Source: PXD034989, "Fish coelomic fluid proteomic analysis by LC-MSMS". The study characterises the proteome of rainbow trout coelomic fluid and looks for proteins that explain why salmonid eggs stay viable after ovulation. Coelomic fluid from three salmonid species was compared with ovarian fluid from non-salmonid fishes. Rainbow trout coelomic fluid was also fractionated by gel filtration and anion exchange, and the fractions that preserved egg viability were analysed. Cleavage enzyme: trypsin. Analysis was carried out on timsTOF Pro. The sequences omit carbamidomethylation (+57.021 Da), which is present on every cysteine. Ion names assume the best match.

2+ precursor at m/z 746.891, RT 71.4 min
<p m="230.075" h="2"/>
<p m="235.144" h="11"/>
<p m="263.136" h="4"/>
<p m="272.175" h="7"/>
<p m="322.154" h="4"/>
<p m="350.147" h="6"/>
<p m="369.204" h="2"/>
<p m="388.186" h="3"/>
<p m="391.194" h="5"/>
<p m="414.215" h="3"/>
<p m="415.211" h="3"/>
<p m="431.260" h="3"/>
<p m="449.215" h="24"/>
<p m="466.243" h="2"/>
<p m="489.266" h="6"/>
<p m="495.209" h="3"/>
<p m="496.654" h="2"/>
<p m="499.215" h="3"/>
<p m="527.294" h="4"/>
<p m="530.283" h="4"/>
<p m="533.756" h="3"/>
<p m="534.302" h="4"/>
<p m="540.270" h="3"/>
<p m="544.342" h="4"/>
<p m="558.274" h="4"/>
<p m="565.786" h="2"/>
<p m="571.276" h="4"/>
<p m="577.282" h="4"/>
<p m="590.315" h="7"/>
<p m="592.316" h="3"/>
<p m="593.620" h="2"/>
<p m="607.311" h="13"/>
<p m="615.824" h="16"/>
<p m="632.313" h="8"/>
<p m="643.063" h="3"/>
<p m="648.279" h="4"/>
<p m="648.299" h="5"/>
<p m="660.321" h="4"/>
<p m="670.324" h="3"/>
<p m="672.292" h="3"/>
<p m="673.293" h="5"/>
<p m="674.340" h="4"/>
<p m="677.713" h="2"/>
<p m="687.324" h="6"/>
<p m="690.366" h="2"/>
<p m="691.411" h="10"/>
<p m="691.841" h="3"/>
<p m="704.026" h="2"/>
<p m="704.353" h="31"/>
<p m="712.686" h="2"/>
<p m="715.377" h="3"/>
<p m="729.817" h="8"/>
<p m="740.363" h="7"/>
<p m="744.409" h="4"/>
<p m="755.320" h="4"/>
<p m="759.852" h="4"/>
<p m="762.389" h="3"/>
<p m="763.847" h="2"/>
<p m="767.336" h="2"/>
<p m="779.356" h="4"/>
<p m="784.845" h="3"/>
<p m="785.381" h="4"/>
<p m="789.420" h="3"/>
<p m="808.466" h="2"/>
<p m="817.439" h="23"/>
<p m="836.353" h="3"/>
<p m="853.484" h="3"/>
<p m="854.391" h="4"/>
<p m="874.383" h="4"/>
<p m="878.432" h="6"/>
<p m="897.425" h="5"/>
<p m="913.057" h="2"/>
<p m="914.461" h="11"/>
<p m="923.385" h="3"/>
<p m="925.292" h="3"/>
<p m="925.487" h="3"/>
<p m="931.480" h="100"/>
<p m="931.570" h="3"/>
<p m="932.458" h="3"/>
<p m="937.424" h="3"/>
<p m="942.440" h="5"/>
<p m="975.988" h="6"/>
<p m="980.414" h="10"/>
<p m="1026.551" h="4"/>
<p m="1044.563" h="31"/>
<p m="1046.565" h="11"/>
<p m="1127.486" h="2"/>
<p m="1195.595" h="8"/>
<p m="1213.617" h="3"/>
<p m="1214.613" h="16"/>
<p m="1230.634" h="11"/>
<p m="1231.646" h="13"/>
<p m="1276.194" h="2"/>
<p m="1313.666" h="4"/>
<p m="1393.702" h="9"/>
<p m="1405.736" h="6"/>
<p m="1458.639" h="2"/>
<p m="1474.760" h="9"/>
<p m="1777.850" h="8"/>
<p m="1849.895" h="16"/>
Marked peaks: [(489.266, "y4"), (590.315, "y5 +T"), (704.353, "y6 +N"), (817.439, "y7 +L"), (931.480, "y8 +N"), (466.243, "y8^2+"), (1044.563, "y9 +I"), (1230.634, "y10 +W"), (615.824, "y10^2+"), (1393.702, "y11 +Y"), (263.136, "b2 +VY"), (449.215, "b3 +W"), (789.420, "b6 +INL"), (687.324, "y6-17"), (914.461, "y8-17"), (1026.551, "y9-18"), (1213.617, "y10-17"), (607.311, "y10-17^2+"), (235.144, "a2"), (230.075, "int DN"), (322.154, "int YW-28"), (350.147, "int YW"), (527.294, "int WINL"), (1231.646, "y10 13C")]
Call: VYWINLNTDNIK 99%
PTMs: none
Molecular formula: C69H105N17O20
Calculated monoisotopic mass: 1491.7722 Da
Intensity explained: 51%
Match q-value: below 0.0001
Order taken from the database: D9-K12